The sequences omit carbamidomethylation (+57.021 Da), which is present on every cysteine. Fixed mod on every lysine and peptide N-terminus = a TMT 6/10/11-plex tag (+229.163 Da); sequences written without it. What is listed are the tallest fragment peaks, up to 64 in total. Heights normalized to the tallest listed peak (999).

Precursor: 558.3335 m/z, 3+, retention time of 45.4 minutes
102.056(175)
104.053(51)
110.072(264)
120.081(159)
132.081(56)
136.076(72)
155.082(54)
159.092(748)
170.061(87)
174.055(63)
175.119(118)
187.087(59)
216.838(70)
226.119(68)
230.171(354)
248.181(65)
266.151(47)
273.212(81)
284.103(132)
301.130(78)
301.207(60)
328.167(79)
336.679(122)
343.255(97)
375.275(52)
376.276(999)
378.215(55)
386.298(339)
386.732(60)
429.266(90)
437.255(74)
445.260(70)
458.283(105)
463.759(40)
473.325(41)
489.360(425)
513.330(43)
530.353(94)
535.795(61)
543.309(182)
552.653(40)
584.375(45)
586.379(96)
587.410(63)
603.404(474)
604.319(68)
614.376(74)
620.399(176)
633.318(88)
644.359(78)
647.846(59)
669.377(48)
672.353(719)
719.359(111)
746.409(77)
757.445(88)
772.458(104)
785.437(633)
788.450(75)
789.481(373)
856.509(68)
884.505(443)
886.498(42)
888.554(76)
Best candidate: AQNELVWNIK
Confidence: 99%
Mods: only the fixed ones
Theoretical neutral mass: 1671.9714 Da
Precursor error: +4.3 ppm
Intensity explained: 64%
From protein: Poly [ADP-ribose] polymerase 1 (Parp1, P27008)
Protein positions: 241-250
Precursor neutral mass: 1671.979 Da
Residues the ladder does not order: none
Peak assignments:
  376.276 y_1
  489.360 y_2
  603.404 y_3
  789.481 y_4
  888.554 y_5
  301.207 b_1
  429.266 b_2
  543.309 b_3
  672.353 b_4
  785.437 b_5
  884.505 b_6
  586.379 y_3-NH3
  772.458 y_4-NH3
  386.732 y_4-NH3 2+
  273.212 a_1
  644.359 a_4
  757.445 a_5
  856.509 a_6
  552.653 parent-NH3 3+
  301.130 int WN
  102.056 Imm-E
  159.092 Imm-W
  230.171 intact tag

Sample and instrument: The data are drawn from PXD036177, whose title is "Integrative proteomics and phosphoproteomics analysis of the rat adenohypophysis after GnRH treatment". The sample is from Rattus norvegicus. Sample conditions: material: adenohypophysis; multiplexed conditions: negative control and GnRH (gonadorelin) treated. The enzyme used for digestion was trypsin. Measured on Q Exactive HF (HCD).